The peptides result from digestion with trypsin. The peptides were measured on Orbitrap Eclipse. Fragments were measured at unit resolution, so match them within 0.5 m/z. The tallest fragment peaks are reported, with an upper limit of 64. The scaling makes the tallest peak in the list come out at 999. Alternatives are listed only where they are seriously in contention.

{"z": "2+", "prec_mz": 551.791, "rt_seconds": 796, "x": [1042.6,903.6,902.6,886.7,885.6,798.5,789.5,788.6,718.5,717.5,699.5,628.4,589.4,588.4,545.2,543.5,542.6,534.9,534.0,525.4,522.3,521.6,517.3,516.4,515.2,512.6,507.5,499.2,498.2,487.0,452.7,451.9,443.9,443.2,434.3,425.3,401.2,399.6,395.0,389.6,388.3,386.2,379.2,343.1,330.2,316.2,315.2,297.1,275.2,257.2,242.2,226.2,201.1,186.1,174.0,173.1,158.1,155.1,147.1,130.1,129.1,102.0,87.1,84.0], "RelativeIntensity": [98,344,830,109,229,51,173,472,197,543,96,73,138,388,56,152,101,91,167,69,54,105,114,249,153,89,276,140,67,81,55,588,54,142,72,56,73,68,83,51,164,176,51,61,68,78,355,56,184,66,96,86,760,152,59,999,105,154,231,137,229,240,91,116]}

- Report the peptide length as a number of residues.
  Number of residues: 10.

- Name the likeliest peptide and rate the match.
    AENAEAELKK (prob. 0.99)

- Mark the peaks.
  147.1 (y1 +K), 275.2 (y2 +K), 388.3 (y3 +L), 517.3 (y4 +E), 588.4 (y5 +A), 717.5 (y6 +E), 788.6 (y7 +A), 395.0 (y7²⁺), 902.6 (y8 +N), 451.9 (y8²⁺), 516.4 (y9²⁺ +E), 201.1 (b2 +AE), 315.2 (b3 +N), 386.2 (b4 +A), 515.2 (b5 +E), 129.1 (y1-H2O), 257.2 (y2-H2O), 699.5 (y6-H2O), 297.1 (b3-H2O), 498.2 (b5-NH3), 173.1 (a2), 589.4 (y5 M+1), 718.5 (y6 M+1), 789.5 (y7 M+1), 903.6 (y8 M+1)